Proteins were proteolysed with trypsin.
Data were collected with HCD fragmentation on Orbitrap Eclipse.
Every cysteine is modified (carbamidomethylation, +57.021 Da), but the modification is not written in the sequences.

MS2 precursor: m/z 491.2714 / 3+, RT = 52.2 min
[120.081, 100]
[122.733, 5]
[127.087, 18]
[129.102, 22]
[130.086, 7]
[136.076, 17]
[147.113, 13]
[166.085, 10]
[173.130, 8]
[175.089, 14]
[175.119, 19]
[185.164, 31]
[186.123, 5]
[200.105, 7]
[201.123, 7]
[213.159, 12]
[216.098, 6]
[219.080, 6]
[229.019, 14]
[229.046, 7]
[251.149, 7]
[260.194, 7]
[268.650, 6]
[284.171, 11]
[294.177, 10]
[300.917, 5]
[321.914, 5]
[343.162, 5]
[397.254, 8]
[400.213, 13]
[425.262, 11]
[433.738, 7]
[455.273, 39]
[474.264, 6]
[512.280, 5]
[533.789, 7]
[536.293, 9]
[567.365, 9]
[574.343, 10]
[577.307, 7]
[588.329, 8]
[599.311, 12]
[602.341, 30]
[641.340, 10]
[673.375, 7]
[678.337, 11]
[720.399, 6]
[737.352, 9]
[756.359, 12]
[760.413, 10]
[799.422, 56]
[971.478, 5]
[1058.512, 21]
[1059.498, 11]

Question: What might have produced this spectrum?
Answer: RLANFASLSDLHK
ID confidence: confident

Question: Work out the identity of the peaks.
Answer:
immonium F: 120.081
b2-17^2: 127.087
y1-18: 129.102
y1-17: 130.086
y1: 147.113
int(SL-28): 173.130
int(SL): 201.123
int(LH): 251.149
y2: 284.171
y3: 397.254
y7^2: 400.213
b4: 455.273
y4: 512.280
a5: 574.343
y5: 599.311
b5: 602.341
b6: 673.375
b7: 760.413
y7: 799.422
b10-17: 1058.512